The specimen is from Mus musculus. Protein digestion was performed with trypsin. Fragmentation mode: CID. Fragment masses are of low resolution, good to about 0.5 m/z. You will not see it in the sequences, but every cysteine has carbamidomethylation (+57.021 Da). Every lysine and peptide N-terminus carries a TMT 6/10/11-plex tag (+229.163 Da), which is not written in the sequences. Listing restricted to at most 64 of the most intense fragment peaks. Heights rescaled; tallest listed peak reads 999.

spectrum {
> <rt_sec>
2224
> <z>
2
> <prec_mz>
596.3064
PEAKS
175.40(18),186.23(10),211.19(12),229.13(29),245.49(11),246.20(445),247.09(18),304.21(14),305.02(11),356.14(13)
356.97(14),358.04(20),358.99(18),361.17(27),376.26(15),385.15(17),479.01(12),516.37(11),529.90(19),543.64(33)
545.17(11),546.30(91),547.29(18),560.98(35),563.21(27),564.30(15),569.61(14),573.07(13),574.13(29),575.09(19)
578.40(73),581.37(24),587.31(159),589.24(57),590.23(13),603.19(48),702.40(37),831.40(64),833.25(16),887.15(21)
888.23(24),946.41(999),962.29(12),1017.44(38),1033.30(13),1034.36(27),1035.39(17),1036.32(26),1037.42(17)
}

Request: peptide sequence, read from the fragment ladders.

The precursor ion (m/z 596.3064, charge 2+) has a neutral mass of 1190.598 Da.

From a start of water plus a proton (19.018), the y ions read from the C-terminal end:
y2 246.20: +227.18 = a gap that may be A + R, or L/I + N, or Q + V (this step gives no order)
y3 361.17: +114.97 = D
y5 603.19: +242.02 = a gap that may be E + L/I, or N + Q (this step gives no order)
Remaining mass between the last y ion and MH+: 588.42 = an open gap

b series, N-terminal residue first, counted from a proton (1.007):
b ion 589.24: +588.23 = an open gap
b ion 702.40: +113.16 = L/I
b ion 831.40: +129.00 = E
b ion 946.41: +115.01 = D
b ion 1017.44: +71.03 = A
From the final b ion to the full peptide (MH+, water subtracted): 156.15 = R

These steps get as far as [gap 588.23]LEDAR, leaving the gaps open. Each L may be isoleucine.

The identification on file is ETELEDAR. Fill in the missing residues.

- (tmt)-ETE: calculated 588.296, observed 588.23
Its calculated mass is 1190.598 Da, and the precursor gives 1190.598.

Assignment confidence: almost certain
Ions assigned: y2-NH3 at 229.13, y2 at 246.20, y3 at 361.17, precursor-H2O²⁺ at 587.31, b3 at 589.24, b3+i at 590.23, y5 at 603.19, b4 at 702.40, b5 at 831.40, b6 at 946.41, b7 at 1017.44